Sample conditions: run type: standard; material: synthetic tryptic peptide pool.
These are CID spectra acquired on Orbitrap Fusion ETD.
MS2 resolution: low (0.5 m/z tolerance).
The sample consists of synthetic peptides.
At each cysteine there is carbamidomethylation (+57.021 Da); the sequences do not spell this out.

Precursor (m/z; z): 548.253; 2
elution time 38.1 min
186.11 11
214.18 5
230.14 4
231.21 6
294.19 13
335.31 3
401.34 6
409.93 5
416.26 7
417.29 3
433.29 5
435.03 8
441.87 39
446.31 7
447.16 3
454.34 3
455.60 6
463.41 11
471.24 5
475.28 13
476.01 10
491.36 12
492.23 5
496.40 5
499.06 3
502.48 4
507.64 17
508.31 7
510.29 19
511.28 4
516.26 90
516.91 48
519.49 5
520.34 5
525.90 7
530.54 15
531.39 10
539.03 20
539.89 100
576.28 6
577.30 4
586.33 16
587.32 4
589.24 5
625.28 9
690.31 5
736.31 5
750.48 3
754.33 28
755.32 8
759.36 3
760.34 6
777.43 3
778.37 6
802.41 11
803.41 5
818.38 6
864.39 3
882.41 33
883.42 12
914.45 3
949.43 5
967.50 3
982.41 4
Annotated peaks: 294.19 is y2+, 510.29 is y4+, 625.28 is y5+, 754.33 is y6+, 882.41 is y7+, 441.87 is y7++, 491.36 is y8++, 214.18 is b2+, 471.24 is b4+, 586.33 is b5+, 802.41 is b7+, 949.43 is b8+, 475.28 is b8++, 736.31 is y6-H2O+, 864.39 is y7-H2O+, 454.34 is b4-NH3+, 186.11 is a2+, 511.28 is y4+ iso1, 587.32 is b5+ iso1, 755.32 is y6+ iso1, 803.41 is b7+ iso1, 883.42 is y7+ iso1
Best candidate: NVKEDSEM(+15.99)K
Chance of being right: 99%
Mods: oxidation on M8 | Calculated mass: 1094.4914 Da | Bond coverage: 7 of 8 | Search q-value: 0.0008 | Measured neutral mass: 1094.491 Da